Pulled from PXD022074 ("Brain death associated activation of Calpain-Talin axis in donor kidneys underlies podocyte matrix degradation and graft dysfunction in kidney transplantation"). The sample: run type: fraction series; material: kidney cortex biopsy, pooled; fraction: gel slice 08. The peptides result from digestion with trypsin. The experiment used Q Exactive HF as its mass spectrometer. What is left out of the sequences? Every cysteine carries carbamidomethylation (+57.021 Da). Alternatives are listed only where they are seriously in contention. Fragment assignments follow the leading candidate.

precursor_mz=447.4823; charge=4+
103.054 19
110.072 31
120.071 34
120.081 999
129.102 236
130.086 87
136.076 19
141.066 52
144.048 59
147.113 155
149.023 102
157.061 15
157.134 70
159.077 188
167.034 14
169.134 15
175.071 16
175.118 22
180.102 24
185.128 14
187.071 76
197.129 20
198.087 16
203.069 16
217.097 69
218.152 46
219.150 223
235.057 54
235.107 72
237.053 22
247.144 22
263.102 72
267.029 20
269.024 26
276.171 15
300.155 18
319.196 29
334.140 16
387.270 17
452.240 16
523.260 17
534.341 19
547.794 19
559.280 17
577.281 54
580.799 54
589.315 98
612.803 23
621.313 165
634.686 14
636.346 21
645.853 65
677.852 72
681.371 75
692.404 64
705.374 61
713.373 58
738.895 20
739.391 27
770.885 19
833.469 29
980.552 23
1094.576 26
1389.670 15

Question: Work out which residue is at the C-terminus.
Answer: K, lysine.

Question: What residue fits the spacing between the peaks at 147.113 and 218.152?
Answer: The peaks are 71.039 apart, matching alanine (A) with residue mass 71.037.

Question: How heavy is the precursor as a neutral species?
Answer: 1785.900 Da, where the mass equals 4 times (m/z − 1.00728).

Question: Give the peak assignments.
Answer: 147.113 [y1 +K], 218.152 [y2 +A], 319.196 [y3 +T], 577.281 [y5 +EE], 705.374 [y6 +K], 833.469 [y7 +K], 1094.576 [y9 +NF], 547.794 [y9 2+], 621.313 [y10 2+ +M(ox)], 677.852 [y11 2+ +I], 452.240 [y11 3+], 713.373 [y12 2+ +A], 770.885 [y13 2+ +D], 247.144 [b2 +VF], 129.102 [y1-H2O], 130.086 [y1-NH3], 589.315 [y10-CH4SO 2+], 612.803 [y10-NH3 2+], 645.853 [y11-CH4SO 2+], 681.371 [y12-CH4SO 2+], 219.150 [a2], 157.134 [internal AI-CO], 159.077 [internal DA-CO], 185.128 [internal AI], 187.071 [internal DA], 235.107 [internal FD-CO], 263.102 [internal FD], 276.171 [internal FK], 300.155 [internal DAI], 334.140 [internal FDA], 120.081 [Imm-F]

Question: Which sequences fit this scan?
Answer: VFDAIM(ox)NFKKEETAK
Estimated confidence: 0.99

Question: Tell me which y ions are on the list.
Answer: y1, y2, y3, y5, y6, y7, y9, y10, y11, y12 and y13.